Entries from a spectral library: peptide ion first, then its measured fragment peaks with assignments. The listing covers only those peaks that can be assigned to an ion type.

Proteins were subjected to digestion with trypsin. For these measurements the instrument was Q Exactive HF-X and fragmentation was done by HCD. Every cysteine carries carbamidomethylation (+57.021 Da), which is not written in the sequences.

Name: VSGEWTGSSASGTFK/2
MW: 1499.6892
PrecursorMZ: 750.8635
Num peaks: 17
129.104 16 y1-H2O
147.115 20 y1
159.095 32 Imm-W
159.116 17 a2
187.110 29 b2
226.122 20 b3-H2O
274.107 29 internal SGE
345.183 20 a4
373.176 32 b4
460.189 16 internal SGEW
539.295 16 y5
697.361 18 y7
784.395 19 y8
841.417 97 y9
942.466 100 y10
1128.548 55 y11
1314.617 15 y13
Estimated probability: 99%

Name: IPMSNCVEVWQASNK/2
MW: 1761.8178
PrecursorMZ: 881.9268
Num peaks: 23
129.104 31 y1-H2O
147.115 17 y1
159.094 11 Imm-W
183.152 18 a2
201.108 13 internal PM-CO
211.147 33 b2
229.103 11 internal PM
261.160 20 y2
348.194 28 y3
419.230 33 y4
547.291 26 y5
733.374 41 y6
816.879 14 y14-NH3(2+)
825.385 100 y14(2+)
832.444 18 y7
873.408 16 parent-NH3(2+)
931.409 12 b8
961.489 32 y8
1030.477 18 b9
1060.551 16 y9
1334.624 11 y11
1421.664 27 y12
1552.692 17 y13
Estimated probability: 99%

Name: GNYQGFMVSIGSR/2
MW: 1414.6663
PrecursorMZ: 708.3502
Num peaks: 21
120.083 6 Imm-F
136.078 67 Imm-Y
155.047 6 b2-NH3
172.074 31 b2
175.121 6 y1
292.133 22 internal YQ
318.113 8 b3-NH3
319.177 23 y3
335.139 25 b3
432.262 9 y4
503.196 6 b5-NH3
519.296 48 y5
532.280 8 y10-H2O(2+)
618.368 29 y6
650.265 5 b6-NH3
749.409 44 y7
896.477 23 y8
953.500 100 y9
1064.536 11 y10-NH3
1081.560 26 y10
1244.623 5 y11
Estimated probability: 99%